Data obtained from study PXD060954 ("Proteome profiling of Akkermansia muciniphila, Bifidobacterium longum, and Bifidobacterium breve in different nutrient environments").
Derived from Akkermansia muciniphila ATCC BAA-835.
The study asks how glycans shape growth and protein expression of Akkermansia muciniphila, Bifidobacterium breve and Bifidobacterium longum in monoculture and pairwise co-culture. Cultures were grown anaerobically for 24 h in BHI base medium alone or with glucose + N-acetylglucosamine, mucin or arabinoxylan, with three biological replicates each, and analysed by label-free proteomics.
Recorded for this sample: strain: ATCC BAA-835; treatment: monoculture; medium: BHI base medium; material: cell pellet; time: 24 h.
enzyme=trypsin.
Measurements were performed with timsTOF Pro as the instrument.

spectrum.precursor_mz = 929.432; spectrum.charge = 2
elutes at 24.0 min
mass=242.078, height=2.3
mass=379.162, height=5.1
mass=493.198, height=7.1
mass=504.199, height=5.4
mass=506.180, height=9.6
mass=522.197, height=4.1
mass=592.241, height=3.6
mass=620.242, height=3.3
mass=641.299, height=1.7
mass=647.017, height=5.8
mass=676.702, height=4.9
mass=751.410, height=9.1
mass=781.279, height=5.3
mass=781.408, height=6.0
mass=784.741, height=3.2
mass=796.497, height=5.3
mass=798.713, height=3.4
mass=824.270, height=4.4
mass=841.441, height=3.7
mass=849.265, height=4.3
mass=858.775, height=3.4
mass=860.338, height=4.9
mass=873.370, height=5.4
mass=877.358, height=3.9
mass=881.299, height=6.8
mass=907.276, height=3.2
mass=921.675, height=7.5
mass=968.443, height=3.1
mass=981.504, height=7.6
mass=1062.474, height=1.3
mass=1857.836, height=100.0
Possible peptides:
1. GSDFNAADVTEALSAFSR 0.60
Measured neutral mass: 1856.849 Da
Fragment ions: 242.078 b3-H2O | 592.241 b6 | 751.410 y7 | 860.338 b9-NH3 | 877.358 b9 | 981.504 y9